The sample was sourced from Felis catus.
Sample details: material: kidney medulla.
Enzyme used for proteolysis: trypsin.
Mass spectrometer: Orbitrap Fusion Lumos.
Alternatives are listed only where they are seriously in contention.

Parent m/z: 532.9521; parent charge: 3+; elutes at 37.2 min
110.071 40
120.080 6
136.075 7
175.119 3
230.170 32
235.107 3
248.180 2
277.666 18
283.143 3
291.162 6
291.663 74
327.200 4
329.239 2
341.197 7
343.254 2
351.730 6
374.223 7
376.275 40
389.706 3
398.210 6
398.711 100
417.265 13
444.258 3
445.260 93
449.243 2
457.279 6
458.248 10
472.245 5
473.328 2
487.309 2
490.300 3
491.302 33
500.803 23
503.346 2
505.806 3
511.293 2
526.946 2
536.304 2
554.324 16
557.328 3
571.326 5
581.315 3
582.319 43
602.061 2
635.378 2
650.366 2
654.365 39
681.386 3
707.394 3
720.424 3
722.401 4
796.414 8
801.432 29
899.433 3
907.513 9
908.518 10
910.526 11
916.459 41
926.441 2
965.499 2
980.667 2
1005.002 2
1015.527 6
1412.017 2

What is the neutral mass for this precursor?
The neutral mass is 1595.834 Da, from (m/z − 1.00728) × 3.

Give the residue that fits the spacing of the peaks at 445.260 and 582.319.
Difference 137.059, in line with histidine (H) (residue mass 137.059).

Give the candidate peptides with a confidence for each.
[TMT6plex]-SGAHVDFYDK[TMT6plex]
Est. probability: 99%

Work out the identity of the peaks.
110.071 -> imm. H, 120.080 -> imm. F, 136.075 -> imm. Y, 230.170 -> cleaved tag, 291.663 -> b4^2, 341.197 -> b5^2, 374.223 -> b2, 376.275 -> y1, 389.706 -> b6-H2O^2, 398.711 -> b6^2, 417.265 -> a3, 445.260 -> b3, 472.245 -> b7^2, 491.302 -> y2, 526.946 -> p-H2O^3, 554.324 -> a4, 582.319 -> b4, 654.365 -> y3, 681.386 -> b5, 796.414 -> b6, 801.432 -> y4, 899.433 -> y5-NH3, 916.459 -> y5, 1015.527 -> y6

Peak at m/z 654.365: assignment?
m/z 654.365: y3, the last 3 residues (YDK), charge 1+.

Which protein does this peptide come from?
Sepiapterin reductase (SPR, A0ABI7XKL8), residues 258 to 267.